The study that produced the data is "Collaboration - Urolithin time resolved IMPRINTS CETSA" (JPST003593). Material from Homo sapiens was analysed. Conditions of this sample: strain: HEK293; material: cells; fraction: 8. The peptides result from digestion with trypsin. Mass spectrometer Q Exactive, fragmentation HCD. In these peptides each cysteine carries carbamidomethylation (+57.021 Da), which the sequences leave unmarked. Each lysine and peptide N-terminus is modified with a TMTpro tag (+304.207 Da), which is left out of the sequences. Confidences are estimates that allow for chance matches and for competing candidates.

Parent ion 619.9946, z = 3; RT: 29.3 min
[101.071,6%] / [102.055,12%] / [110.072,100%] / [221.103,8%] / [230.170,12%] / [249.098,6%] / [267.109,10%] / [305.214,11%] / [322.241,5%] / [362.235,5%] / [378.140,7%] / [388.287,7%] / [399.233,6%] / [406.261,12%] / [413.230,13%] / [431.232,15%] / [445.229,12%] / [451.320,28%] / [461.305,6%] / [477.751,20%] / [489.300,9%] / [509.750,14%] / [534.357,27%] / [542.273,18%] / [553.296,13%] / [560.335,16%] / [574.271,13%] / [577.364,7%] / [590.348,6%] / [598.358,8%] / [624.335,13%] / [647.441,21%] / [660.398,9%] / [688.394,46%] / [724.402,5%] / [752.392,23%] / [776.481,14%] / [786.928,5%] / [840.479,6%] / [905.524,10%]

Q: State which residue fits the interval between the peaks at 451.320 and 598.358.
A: The gap equals 147.038 and corresponds to methionine (M) with oxidation, which has a residue mass of 147.035.

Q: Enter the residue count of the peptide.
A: Residues: 10.

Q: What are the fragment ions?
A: [(451.320, "y1 +K"), (598.358, "y2 +M[+15.9949]"), (840.479, "y4 +EL"), (406.261, "b1 +T"), (553.296, "b2 +M[+15.9949]"), (624.335, "b3 +A"), (752.392, "b4 +Q"), (445.229, "b5^2+ +H"), (509.750, "b6^2+ +E"), (574.271, "b7^2+ +E"), (534.357, "y2-CH4SO"), (647.441, "y3-CH4SO"), (776.481, "y4-CH4SO"), (905.524, "y5-CH4SO"), (489.300, "b2-CH4SO"), (560.335, "b3-CH4SO"), (688.394, "b4-CH4SO"), (724.402, "a4"), (249.098, "int HE-H2O"), (267.109, "int HE"), (101.071, "Q immonium"), (102.055, "E immonium"), (110.072, "H immonium"), (305.214, "intact tag")]

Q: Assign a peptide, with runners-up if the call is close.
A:
1) TM[+15.9949]AQHEELM[+15.9949]K 0.99

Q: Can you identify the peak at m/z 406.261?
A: That peak, m/z 406.261, is b1: the first residue (T), charge 1+.